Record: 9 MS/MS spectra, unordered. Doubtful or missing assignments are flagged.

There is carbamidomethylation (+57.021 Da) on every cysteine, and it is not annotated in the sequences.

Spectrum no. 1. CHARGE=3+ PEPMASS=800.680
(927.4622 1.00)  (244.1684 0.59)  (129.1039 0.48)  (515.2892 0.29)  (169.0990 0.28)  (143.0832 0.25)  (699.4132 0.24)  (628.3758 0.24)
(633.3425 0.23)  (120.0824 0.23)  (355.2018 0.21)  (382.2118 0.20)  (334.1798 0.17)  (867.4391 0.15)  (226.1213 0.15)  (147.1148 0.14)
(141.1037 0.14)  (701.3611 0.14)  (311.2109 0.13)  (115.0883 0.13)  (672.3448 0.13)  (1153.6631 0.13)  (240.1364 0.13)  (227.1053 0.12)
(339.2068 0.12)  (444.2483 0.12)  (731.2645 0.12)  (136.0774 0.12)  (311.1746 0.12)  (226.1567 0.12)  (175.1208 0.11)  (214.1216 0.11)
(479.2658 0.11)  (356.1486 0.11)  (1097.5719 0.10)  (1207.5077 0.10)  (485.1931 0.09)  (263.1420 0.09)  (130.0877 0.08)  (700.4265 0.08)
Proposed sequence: [Carbamyl]-AAAPAPEEEMDECEQALAAEPK, probability 0.90
Chemical formula: C98H154N26O40S2 | Explained intensity: 40% | Backbone bonds with an ion: 6 of 21 | Protein match: Elongation factor 1-gamma (EEF1G, P26641) | Organism: Homo sapiens
Ion assignments: y1-H2O 129.1039, y1-NH3 130.0877, y1 147.1148, y2-H2O 226.1567, internal-AAP 240.1364, y2 244.1684, internal-AAPA 311.1746, y3-H2O 355.2018, internal-PEE 356.1486, y4 444.2483, internal-PEEE 485.1931, y5 515.2892, y6 628.3758, y7 699.4132, internal-PEEEMD 731.2645

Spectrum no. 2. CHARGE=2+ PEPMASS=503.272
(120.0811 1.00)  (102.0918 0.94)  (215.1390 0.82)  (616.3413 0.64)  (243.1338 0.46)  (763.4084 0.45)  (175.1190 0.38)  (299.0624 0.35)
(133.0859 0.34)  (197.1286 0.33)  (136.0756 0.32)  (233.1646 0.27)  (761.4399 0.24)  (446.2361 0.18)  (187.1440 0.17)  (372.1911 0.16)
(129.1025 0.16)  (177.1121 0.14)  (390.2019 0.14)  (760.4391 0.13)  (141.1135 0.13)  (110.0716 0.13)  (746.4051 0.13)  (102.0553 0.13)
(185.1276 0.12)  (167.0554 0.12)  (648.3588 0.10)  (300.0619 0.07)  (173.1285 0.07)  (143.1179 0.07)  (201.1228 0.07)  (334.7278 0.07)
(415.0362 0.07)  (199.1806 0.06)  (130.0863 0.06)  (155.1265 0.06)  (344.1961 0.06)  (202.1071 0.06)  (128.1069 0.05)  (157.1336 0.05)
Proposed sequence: Q[Deamidated]LFLGGVDR, probability 0.98
Chemical formula: C45H72N12O14 | Explained intensity: 47% | Backbone bonds with an ion: 4 of 8 | Protein match: ADP/ATP translocase 1 (SLC25A4, P12235) | Organism: Homo sapiens
Ion assignments: a1 102.0553, Imm-F 120.0811, y1 175.1190, a2 215.1390, b2 243.1338, b3-H2O 372.1911, b3 390.2019, y4 446.2361, y6 616.3413, y7 763.4084

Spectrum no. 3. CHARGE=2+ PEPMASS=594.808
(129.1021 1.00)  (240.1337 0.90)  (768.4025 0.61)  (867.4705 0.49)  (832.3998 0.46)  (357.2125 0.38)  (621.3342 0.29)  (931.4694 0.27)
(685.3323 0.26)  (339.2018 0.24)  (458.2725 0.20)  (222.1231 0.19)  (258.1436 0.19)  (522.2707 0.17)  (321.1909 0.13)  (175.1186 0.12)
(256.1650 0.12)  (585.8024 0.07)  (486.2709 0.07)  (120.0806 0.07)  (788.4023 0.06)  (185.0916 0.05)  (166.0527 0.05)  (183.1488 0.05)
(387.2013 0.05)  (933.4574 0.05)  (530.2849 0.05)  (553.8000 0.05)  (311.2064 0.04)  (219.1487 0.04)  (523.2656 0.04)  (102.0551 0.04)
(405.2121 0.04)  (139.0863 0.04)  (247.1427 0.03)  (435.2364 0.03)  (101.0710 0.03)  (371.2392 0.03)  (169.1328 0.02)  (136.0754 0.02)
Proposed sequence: EKVFYSLM[Oxidation]R, probability 0.99
Chemical formula: C54H85N13O15S | Explained intensity: 72% | Backbone bonds with an ion: 7 of 8 | Protein match: Epoxide hydrolase 1 (EPHX1, P07099) | Organism: Homo sapiens
Ion assignments: a1 102.0551, Imm-F 120.0806, Imm-Y 136.0754, y1 175.1186, internal-VF-CO 219.1487, b2-H2O 240.1337, internal-VF 247.1427, b2 258.1436, b3-H2O 339.2018, b3 357.2125, y3-CH4SO 371.2392, y3 435.2364, y4-CH4SO 458.2725, b4-H2O 486.2709, y4 522.2707, y8^2+ 530.2849, p-H2O^2+ 585.8024, y5-CH4SO 621.3342, y5 685.3323, y6-CH4SO 768.4025, y6 832.3998, y7-CH4SO 867.4705, y7 931.4694

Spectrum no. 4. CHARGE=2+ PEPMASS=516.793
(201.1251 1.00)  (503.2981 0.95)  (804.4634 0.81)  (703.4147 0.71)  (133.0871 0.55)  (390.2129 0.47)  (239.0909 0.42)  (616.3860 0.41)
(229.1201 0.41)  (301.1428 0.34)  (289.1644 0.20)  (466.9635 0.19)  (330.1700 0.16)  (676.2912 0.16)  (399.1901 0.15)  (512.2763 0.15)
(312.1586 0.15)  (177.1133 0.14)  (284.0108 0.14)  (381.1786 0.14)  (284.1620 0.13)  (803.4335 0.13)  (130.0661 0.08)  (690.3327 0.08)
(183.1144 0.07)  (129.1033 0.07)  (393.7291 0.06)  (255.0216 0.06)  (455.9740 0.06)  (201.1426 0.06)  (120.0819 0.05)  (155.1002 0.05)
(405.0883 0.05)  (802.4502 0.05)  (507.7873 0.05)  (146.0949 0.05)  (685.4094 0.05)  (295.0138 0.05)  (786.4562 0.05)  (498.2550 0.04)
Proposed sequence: DLTSLLTGGR, probability 0.99
Chemical formula: C43H77N13O16 | Explained intensity: 65% | Backbone bonds with an ion: 6 of 9 | Protein match: H2.0-like homeobox protein (HLX, Q14774) | Organism: Homo sapiens
Ion assignments: a2 201.1251, b2 229.1201, y3 289.1644, b3-H2O 312.1586, b3 330.1700, y4 390.2129, y8-H2O^2+ 393.7291, b4-H2O 399.1901, y5 503.2981, p-H2O^2+ 507.7873, b5-H2O 512.2763, y6 616.3860, y7-H2O 685.4094, y7 703.4147, y8-H2O 786.4562, y8 804.4634

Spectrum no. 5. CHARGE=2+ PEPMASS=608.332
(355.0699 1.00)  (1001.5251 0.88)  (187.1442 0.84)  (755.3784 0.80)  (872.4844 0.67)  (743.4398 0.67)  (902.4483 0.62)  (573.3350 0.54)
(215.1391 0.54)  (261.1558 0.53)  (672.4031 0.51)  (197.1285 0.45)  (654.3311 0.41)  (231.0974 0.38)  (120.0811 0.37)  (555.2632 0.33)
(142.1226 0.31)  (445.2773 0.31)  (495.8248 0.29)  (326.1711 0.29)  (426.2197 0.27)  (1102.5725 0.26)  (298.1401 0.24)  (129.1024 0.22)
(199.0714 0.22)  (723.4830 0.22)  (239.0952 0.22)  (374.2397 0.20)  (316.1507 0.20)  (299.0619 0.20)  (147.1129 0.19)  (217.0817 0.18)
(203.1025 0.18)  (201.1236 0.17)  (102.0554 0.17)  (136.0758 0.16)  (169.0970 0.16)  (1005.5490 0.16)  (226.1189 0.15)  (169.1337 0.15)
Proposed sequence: LTEQ[Deamidated]AVQAINK, probability 0.99
Chemical formula: C52H90N14O19 | Explained intensity: 53% | Backbone bonds with an ion: 10 of 10 | Protein match: Serine/threonine-protein phosphatase CPPED1 (CPPED1, Q9BRF8) | Organism: Homo sapiens
Ion assignments: Imm-E 102.0554, y1-H2O 129.1024, y1 147.1129, a2 187.1442, b2-H2O 197.1285, internal-TE-CO 203.1025, b2 215.1391, internal-TE 231.0974, y2 261.1558, b3-H2O 326.1711, y3 374.2397, y4 445.2773, y5 573.3350, y6 672.4031, y7 743.4398, y8 872.4844, y9 1001.5251, y10 1102.5725

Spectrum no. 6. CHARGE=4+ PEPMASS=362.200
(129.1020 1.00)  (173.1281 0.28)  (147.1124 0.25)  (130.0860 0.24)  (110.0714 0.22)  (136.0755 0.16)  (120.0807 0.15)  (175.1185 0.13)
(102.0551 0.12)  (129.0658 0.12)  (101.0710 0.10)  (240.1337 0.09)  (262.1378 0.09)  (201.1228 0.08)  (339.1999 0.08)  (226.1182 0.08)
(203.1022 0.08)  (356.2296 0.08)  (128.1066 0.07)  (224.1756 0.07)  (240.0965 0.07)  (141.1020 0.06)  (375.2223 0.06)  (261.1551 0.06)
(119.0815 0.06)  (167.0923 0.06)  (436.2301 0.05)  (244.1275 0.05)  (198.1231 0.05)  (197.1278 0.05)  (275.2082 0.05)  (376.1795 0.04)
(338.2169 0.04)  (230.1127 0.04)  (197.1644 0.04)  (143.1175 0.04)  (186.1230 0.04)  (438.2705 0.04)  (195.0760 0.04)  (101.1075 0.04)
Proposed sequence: KLNVTEQ[Deamidated]EKIDK, probability 0.75; or KLNVTEQEKIDK picked at isotope +1, probability 0.10; or KLN[Deamidated]VTEQEKIDK, probability 0.05
Protein match: Alpha-enolase (ENO1, P06733) | Organism: Homo sapiens
Ion assignments (best match): a1 101.1075, Imm-E 102.0551, y1-H2O 129.1020, y1-NH3 130.0860, y1 147.1124, b2-H2O 224.1756, y2-H2O 244.1275, y2 262.1378, b3-H2O 338.2169, b3-NH3 339.1999, b3 356.2296, y3 375.2223, b4-NH3 438.2705

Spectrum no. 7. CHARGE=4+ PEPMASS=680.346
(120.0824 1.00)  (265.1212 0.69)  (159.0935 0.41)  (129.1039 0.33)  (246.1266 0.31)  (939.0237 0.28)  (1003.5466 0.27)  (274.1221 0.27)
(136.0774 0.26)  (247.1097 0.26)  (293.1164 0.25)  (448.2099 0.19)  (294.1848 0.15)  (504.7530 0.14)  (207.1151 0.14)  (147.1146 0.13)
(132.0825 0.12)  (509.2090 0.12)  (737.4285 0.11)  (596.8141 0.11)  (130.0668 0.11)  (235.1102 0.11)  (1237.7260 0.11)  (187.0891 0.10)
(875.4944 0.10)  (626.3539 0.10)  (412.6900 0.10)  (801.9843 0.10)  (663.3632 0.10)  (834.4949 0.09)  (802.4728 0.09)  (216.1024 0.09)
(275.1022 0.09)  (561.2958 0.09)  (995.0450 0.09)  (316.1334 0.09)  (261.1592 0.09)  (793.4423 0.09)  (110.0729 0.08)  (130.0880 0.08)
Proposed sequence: EYFSWEGAFQHVGKAFNQGKIFK, probability 0.90
Chemical formula: C130H180N32O33 | Explained intensity: 72% | Backbone bonds with an ion: 8 of 22 | Protein match: Elongation factor 1-gamma (EEF1G, P26641) | Organism: Homo sapiens
Ion assignments: Imm-H 110.0729, Imm-F 120.0824, y1-H2O 129.1039, y1-NH3 130.0880, Imm-Y 136.0774, y1 147.1146, Imm-W 159.0935, internal-FS-CO 207.1151, internal-FS 235.1102, internal-SW-CO 246.1266, a2 265.1212, internal-SW 274.1221, b2 293.1164, y2 294.1848, internal-WE 316.1334, b4-H2O 509.2090, y17^3+ 626.3539, y13^2+ 737.4285, y7 834.4949, y17^2+ 939.0237, y18^2+ 1003.5466, y11 1237.7260

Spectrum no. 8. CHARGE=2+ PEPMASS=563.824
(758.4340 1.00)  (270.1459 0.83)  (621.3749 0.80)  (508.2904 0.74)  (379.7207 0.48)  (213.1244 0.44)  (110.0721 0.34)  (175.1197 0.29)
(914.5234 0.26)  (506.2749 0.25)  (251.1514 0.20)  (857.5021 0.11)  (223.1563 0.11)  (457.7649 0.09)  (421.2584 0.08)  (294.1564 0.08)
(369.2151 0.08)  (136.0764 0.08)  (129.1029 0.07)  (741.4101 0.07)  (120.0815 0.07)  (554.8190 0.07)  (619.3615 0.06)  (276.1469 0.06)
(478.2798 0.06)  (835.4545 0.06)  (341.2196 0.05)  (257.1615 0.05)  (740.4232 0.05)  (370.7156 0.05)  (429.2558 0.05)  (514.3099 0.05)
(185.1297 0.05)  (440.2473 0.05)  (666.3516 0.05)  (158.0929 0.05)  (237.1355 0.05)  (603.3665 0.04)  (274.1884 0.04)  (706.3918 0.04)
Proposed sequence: [Acetyl]-GLGVHLSFVR, probability 0.99
Chemical formula: C52H83N15O13 | Explained intensity: 96% | Backbone bonds with an ion: 9 of 9 | Protein match: ADP-ribosylation factor GTPase-activating protein 1 (ARFGAP1, Q8N6T3) | Organism: Homo sapiens
Ion assignments: Imm-H 110.0721, Imm-F 120.0815, y1-NH3 158.0929, y1 175.1197, a2 185.1297, b2 213.1244, internal-HL-CO 223.1563, internal-VH 237.1355, internal-HL 251.1514, y2-NH3 257.1615, b3 270.1459, y2 274.1884, internal-GVH 294.1564, a4 341.2196, b4 369.2151, y6-H2O^2+ 370.7156, y6^2+ 379.7207, y3 421.2584, y7^2+ 429.2558, y8^2+ 457.7649, a5 478.2798, b5 506.2749, y4 508.2904, y9^2+ 514.3099, p-H2O^2+ 554.8190, y5-H2O 603.3665, b6 619.3615, y5 621.3749, b7 706.3918, y6-H2O 740.4232, y6-NH3 741.4101, y6 758.4340, b8-H2O 835.4545, y7 857.5021, y8 914.5234

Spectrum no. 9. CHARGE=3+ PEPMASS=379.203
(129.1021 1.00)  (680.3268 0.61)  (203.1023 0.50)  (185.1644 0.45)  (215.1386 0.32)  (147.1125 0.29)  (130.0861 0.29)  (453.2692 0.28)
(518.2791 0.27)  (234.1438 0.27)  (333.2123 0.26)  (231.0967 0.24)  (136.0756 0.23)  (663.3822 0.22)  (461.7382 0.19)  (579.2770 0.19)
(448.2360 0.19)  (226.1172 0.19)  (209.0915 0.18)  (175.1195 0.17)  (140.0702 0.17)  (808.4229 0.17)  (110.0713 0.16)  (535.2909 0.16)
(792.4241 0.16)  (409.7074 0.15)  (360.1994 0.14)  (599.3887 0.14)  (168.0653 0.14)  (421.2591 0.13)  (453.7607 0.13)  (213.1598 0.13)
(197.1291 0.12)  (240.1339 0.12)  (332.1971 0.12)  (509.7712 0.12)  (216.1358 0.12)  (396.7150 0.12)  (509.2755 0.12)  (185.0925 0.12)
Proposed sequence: VLN[Deamidated]KTMDVSK, probability 0.55; or VLNKTMDVSK picked at isotope +1, probability 0.45
Protein match: Proteasome subunit alpha type-4 (PSMA4, P25789) | Organism: Homo sapiens
Ion assignments (best match): y1-H2O 129.1021, y1-NH3 130.0861, y1 147.1125, a2 185.1644, b2 213.1598, y2-H2O 216.1358, y2 234.1438, y3 333.2123, y4 448.2360, y9-H2O^2+ 509.7712, y5 579.2770, y6 680.3268, y7 808.4229

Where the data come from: Source organism: Homo sapiens. Protease: trypsin. The data were collected using HCD fragmentation.